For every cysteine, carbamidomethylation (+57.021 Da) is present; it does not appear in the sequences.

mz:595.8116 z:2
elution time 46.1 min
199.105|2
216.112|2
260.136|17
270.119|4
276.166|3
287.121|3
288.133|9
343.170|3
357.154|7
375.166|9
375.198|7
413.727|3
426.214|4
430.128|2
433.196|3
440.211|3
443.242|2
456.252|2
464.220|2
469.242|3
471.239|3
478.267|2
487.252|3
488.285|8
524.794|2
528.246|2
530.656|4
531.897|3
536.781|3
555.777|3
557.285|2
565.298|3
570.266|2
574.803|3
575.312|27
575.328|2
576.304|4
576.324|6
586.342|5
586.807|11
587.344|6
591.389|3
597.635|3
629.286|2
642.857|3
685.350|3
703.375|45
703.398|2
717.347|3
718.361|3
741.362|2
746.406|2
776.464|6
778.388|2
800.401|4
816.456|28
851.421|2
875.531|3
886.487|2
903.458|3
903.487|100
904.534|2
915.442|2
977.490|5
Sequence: TWSLQSLEAR (0.99)
PTMs: none
Ion assignments:
mz,ion
260.136,a(2)
288.133,b(2)
357.154,b(3)-H2O
375.166,b(3)
375.198,y(3)
443.242,y(8)-H2O²⁺
488.285,y(4)
575.312,y(5)
586.807,precursor-H2O²⁺
703.375,y(6)
816.456,y(7)
903.487,y(8)

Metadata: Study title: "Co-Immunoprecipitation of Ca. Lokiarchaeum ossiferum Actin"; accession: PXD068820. Biological source: Candidatus Lokiarchaeum ossiferum. Cleaved with trypsin. Instrument = timsTOF HT.